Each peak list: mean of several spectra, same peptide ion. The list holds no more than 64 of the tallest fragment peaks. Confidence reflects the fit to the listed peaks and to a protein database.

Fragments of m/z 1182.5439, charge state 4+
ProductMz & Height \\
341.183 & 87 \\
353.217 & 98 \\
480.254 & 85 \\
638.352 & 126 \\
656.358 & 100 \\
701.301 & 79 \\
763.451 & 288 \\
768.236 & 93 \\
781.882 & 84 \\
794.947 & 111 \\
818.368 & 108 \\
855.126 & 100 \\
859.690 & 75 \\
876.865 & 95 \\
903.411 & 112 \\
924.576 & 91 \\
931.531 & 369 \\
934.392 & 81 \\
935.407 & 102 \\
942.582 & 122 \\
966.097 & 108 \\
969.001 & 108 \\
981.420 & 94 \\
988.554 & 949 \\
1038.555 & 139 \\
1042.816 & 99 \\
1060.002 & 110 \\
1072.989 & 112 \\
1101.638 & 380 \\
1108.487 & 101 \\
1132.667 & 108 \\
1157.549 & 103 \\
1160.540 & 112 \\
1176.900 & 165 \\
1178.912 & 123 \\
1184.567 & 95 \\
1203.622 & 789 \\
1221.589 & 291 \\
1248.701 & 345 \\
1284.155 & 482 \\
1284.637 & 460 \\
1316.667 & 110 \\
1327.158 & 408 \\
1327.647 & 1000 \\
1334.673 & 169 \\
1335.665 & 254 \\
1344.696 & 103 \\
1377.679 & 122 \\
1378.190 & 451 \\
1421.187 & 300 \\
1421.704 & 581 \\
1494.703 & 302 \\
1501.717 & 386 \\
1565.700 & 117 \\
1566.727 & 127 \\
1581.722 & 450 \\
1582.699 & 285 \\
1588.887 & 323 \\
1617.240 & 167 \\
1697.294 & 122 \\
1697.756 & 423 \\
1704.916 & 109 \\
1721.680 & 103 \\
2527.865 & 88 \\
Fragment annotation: 480.25 (y4) | 763.45 (y7 +GLL) | 931.53 (y9 +PA) | 988.55 (y10 +G) | 1101.64 (y11 +I) | 1248.70 (y12 +F) | 1588.89 (y15 +PDK) | 794.95 (y15²⁺) | 1038.56 (y18²⁺ +WWN[Deamidated]) | 1284.16 (y22²⁺) | 1327.65 (y23²⁺ +S) | 1378.19 (y24²⁺ +T) | 1421.70 (y25²⁺ +S) | 1501.72 (y26²⁺ +C[Carbamidomethyl]) | 1581.72 (y27²⁺ +C[Carbamidomethyl]) | 1617.24 (y28²⁺ +A) | 1697.29 (y29²⁺ +C[Carbamidomethyl]) | 656.36 (b6) | 1108.49 (b9 +YEC[Carbamidomethyl]) | 1221.59 (b10 +I) | 1334.67 (b11 +L) | 1494.70 (b12 +C[Carbamidomethyl]) | 1565.70 (b13 +A) | 353.22 (b3-H2O) | 638.35 (b6-H2O) | 1316.67 (b11-H2O) | 934.39 (b15-H2O²⁺) | 341.18 (PDK internal) | 1284.64 (y22²⁺ M+1) | 1335.67 (b11 M+1) | 1566.73 (b13 M+1)
Likeliest peptide: EKLDGLYEC[Carbamidomethyl]ILC[Carbamidomethyl]AC[Carbamidomethyl]C[Carbamidomethyl]STSC[Carbamidomethyl]PSFWWN[Deamidated]PDKFIGPAGLLAAYR
Match probability: 90%
Bonds covered: 19 of 39; Source protein: Succinate dehydrogenase iron-sulfur subunit (sdhB, P07014); Position in protein: 141-180; Order taken from the database: E1-L6, Y7-C9, C19-F22, W23-N25, P26-K28, P32-A33, G34-L36, A37-R40

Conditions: The analysed material came from Escherichia coli. How were the ions fragmented? By HCD.